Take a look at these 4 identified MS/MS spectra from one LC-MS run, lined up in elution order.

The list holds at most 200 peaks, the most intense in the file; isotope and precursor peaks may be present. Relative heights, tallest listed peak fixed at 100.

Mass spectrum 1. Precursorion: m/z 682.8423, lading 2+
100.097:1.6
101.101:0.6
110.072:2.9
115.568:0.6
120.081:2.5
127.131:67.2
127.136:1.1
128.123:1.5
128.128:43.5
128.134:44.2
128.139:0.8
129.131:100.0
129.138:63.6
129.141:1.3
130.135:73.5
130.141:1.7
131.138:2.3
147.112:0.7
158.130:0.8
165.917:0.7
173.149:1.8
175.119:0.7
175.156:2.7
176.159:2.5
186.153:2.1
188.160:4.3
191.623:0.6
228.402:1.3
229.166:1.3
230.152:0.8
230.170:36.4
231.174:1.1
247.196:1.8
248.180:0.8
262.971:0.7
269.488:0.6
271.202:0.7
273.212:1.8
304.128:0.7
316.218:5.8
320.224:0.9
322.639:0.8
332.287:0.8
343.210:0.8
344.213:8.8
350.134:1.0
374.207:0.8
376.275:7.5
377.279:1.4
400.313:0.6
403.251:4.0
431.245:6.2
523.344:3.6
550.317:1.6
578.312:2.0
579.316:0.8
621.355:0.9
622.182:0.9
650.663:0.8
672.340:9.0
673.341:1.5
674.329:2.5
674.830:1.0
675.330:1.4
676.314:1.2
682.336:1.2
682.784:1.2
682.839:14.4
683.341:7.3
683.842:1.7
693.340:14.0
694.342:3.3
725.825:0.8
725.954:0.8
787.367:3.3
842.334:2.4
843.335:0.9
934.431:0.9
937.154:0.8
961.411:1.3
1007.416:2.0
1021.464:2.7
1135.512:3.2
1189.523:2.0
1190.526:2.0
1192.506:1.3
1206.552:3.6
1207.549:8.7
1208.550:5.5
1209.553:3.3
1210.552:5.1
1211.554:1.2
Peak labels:
- y1, 376.275
- y2, 523.344
- y3, 672.340
- y4, 787.367
- y5, 934.431
- y6, 1021.464
- b1, 344.213
- b2, 431.245
- b3, 578.312
- b4, 693.340
- b5, 842.334
- b4-NH3, 676.314
- a1, 316.218
- a2, 403.251
- a3, 550.317
- parent-NH3++, 674.329
- parent++, 682.839
- int(SFD), 350.134
- imm. F, 120.081
- tag ion, 230.170
- reporter ion, 127.131
- reporter ion, 127.136
- reporter ion, 128.123
- reporter ion, 128.128
- reporter ion, 128.134
- reporter ion, 128.139
- reporter ion, 129.131
- reporter ion, 129.138
- reporter ion, 129.141
- reporter ion, 130.135
- reporter ion, 130.141
- reporter ion, 131.138
- tag ion isotope, 231.174
- y1 isotope, 377.279
- b3 isotope, 579.316
- y3 isotope, 673.341
- parent-NH3++ isotope, 674.830
- parent-NH3++ 2nd isotope, 675.330
- parent++ isotope, 683.341
- parent++ 2nd isotope, 683.842
- b4 isotope, 694.342
- b5 isotope, 843.335
Rank 1: (tmt)-NSFDC(mmts)FK(tmt), near certain

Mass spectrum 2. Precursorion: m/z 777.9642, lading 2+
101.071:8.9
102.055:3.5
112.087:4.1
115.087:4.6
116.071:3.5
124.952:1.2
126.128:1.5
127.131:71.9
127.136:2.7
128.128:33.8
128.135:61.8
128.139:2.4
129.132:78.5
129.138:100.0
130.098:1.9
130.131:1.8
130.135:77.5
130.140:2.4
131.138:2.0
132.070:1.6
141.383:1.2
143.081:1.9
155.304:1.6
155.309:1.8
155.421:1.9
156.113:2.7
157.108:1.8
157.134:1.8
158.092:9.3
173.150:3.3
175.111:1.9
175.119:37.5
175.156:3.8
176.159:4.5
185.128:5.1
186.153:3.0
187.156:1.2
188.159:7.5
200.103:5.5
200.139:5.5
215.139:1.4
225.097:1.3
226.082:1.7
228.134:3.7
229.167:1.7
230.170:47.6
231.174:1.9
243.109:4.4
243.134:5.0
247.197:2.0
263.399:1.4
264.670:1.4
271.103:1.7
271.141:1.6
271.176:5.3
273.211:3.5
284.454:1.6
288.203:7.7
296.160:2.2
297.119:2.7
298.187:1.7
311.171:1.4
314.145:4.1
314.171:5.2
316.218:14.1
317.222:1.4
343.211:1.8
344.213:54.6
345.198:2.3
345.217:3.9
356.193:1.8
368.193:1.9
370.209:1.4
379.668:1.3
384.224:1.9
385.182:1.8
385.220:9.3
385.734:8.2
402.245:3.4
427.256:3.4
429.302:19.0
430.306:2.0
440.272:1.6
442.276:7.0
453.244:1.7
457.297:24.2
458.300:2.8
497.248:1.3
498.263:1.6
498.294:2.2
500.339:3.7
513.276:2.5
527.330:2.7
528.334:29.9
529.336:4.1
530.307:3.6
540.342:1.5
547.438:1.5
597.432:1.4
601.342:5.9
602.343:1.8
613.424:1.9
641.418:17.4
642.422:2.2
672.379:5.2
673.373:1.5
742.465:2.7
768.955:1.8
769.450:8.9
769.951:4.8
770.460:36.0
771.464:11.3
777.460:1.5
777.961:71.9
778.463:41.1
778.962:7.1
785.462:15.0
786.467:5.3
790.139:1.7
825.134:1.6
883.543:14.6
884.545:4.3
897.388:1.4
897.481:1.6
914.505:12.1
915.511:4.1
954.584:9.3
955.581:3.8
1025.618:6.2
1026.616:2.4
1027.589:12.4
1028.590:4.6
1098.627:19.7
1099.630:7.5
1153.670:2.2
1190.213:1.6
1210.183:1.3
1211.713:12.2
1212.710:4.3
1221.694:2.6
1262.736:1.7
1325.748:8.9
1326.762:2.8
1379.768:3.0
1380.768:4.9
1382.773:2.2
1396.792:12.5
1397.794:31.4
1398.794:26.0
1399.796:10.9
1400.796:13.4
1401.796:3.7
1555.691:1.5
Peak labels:
- y1, 175.119
- y2, 288.203
- y3, 402.245
- y4, 530.307
- y5, 601.342
- y6, 672.379
- y7, 785.462
- y8, 914.505
- y9, 1027.589
- y10, 1098.627
- y11, 1211.713
- b1, 344.213
- b2, 457.297
- b3, 528.334
- b4, 641.418
- b5, 770.460
- b6, 883.543
- b7, 954.584
- b8, 1025.618
- b9, 1153.670
- y1-H2O, 157.108
- y1-NH3, 158.092
- y2-NH3, 271.176
- y3-NH3, 385.220
- y4-NH3, 513.276
- y8-NH3, 897.481
- b2-NH3, 440.272
- a1, 316.218
- a2, 429.302
- a3, 500.339
- a4, 613.424
- a5, 742.465
- parent-H2O++, 768.955
- parent-NH3++, 769.450
- parent++, 777.961
- int(AA-CO), 115.087
- int(AA), 143.081
- int(LA-CO), 157.134
- int(LA), 185.128
- int(AQ), 200.103
- int(NI-CO), 200.139
- int(LE-CO), 215.139
- int(NI), 228.134
- int(QN), 243.109
- int(LE), 243.134
- int(AAQ), 271.141
- int(ALE-H2O), 296.160
- int(AQN), 314.145
- int(ALE), 314.171
- int(QNI), 356.193
- int(LAAQ), 384.224
- int(AAQN), 385.182
- int(LALE), 427.256
- imm. Q, 101.071
- imm. E, 102.055
- imm. R-NH3, 112.087
- tag ion, 230.170
- reporter ion, 126.128
- reporter ion, 127.131
- reporter ion, 127.136
- reporter ion, 128.128
- reporter ion, 128.135
- reporter ion, 128.139
- reporter ion, 129.132
- reporter ion, 129.138
- reporter ion, 130.131
- reporter ion, 130.135
- reporter ion, 130.140
- reporter ion, 131.138
- tag ion isotope, 231.174
- a1 isotope, 317.222
- b1 isotope, 345.217
- a2 isotope, 430.306
- b2 isotope, 458.300
- b3 isotope, 529.336
- y5 isotope, 602.343
- b4 isotope, 642.422
- parent-NH3++ isotope, 769.951
- b5 isotope, 771.464
- parent++ isotope, 778.463
- parent++ 2nd isotope, 778.962
- y7 isotope, 786.467
- b6 isotope, 884.545
- y8 isotope, 915.511
- b7 isotope, 955.581
- b8 isotope, 1026.616
- y9 isotope, 1028.590
- y10 isotope, 1099.630
- y11 isotope, 1212.710
Rank 1: (tmt)-NLALELAAQNIR, near certain

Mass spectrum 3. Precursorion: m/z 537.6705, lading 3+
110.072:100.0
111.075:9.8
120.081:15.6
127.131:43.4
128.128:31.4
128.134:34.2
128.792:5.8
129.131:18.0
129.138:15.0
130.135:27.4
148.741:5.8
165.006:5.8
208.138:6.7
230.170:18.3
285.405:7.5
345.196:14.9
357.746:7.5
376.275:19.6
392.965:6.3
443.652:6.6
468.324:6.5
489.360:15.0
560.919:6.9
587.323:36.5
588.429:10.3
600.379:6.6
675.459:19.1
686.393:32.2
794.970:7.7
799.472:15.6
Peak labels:
- y1, 376.275
- y2, 489.360
- y3, 588.429
- y4, 675.459
- b1, 345.196
- b3, 587.323
- b4, 686.393
- b5, 799.472
- imm. H, 110.072
- tag ion, 230.170
- reporter ion, 127.131
- reporter ion, 128.128
- reporter ion, 128.134
- reporter ion, 129.131
- reporter ion, 129.138
- reporter ion, 130.135
- imm. H isotope, 111.075
Rank 1: (tmt)-DLEVLHSVLK(tmt), near certain

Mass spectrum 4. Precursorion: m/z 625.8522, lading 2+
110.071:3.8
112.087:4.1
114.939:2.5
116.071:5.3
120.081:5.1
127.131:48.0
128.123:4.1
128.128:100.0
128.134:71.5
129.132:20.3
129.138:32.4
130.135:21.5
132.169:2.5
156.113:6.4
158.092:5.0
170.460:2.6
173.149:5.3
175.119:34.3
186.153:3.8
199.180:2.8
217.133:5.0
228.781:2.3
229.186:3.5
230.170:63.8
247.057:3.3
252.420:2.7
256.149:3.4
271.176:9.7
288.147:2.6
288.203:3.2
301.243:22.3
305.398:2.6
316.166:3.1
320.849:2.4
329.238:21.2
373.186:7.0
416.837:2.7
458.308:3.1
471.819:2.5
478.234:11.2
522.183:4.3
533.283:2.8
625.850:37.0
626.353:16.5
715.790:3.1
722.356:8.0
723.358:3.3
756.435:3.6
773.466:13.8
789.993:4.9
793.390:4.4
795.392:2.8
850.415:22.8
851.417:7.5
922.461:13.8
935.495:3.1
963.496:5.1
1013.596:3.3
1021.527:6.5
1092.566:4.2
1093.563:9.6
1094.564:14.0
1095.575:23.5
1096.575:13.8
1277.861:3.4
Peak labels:
- y1, 175.119
- y2, 288.203
- y4, 458.308
- y7, 773.466
- y8, 922.461
- b1, 329.238
- b2, 478.234
- b4, 722.356
- b5, 793.390
- b6, 850.415
- b7, 963.496
- y1-NH3, 158.092
- y2-NH3, 271.176
- y7-NH3, 756.435
- a1, 301.243
- parent++, 625.850
- int(C(mmts)P), 247.057
- int(PFA), 316.166
- int(PFAG), 373.186
- imm. R-NH3, 112.087
- imm. F, 120.081
- tag ion, 230.170
- reporter ion, 127.131
- reporter ion, 128.123
- reporter ion, 128.128
- reporter ion, 128.134
- reporter ion, 129.132
- reporter ion, 129.138
- reporter ion, 130.135
- parent++ isotope, 626.353
- b4 isotope, 723.358
- b6 isotope, 851.417
Rank 1: (tmt)-VC(mmts)PFAGIIR, near certain

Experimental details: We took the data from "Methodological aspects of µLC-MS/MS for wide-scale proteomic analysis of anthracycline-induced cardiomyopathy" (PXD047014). The origin of the sample is Oryctolagus cuniculus. The study tests whether microflow LC-MS/MS can replace nanoflow LC-MS/MS for deep TMT-based proteomics, applied to rabbit left ventricular myocardium from severe daunorubicin-induced cardiomyopathy. Three daunorubicin-treated and three saline control rabbits were TMT-labelled, pooled, and analysed after 1D or 2D (high-pH fractionation) separation. Sample conditions: strain: New Zealand White; material: left ventricular myocardium; tmt channels: daunorubicin-treated and saline control, 3 animals each. The proteins were cleaved with trypsin. Data were collected with HCD fragmentation on Q Exactive.